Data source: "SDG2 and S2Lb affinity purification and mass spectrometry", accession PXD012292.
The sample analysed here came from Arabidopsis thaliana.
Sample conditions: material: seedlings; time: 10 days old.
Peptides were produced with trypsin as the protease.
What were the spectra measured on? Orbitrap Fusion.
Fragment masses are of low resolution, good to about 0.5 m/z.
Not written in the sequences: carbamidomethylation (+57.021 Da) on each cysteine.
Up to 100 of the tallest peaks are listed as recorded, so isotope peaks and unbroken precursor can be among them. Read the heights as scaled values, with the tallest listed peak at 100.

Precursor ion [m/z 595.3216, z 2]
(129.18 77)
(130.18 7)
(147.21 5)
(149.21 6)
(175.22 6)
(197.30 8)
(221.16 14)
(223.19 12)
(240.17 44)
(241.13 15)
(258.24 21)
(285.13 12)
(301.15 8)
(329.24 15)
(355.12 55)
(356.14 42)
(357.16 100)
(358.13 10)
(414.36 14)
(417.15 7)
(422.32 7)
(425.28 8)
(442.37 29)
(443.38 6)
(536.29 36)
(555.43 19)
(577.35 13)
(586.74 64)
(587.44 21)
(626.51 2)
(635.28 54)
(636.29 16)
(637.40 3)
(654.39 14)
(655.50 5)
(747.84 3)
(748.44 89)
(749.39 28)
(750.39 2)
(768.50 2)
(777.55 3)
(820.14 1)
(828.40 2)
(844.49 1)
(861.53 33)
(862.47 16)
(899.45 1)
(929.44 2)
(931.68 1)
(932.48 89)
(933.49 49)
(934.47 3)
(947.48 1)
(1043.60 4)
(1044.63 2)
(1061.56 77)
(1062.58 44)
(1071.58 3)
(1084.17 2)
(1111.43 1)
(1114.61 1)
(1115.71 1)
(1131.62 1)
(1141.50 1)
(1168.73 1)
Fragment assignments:
ion	m/z
y1	175.22
y3	422.32
y4	536.29
y5	635.28
y6	748.44
y7	861.53
y8	932.48
y9	1061.56
b2	258.24
b3	329.24
b4	442.37
b5	555.43
b6	654.39
b7	768.50
y9-H2O	1043.60
b2-H2O	240.17
b4-NH3	425.28
a3	301.15
a4	414.36
a6	626.51
precursor-H2O^2+	586.74
b4 M+1	443.38
y5 M+1	636.29
b6 M+1	655.50
y6 M+1	749.39
y7 M+1	862.47
y8 M+1	933.49
y9 M+1	1062.58
Possible identities:
  KEAILVNCSR (confidence 99%)
Molecular formula: C49H88N16O16S
Bond coverage: 8 of 9
Precursor neutral mass: 1188.629 Da
Residues the ladder does not order: C8-S9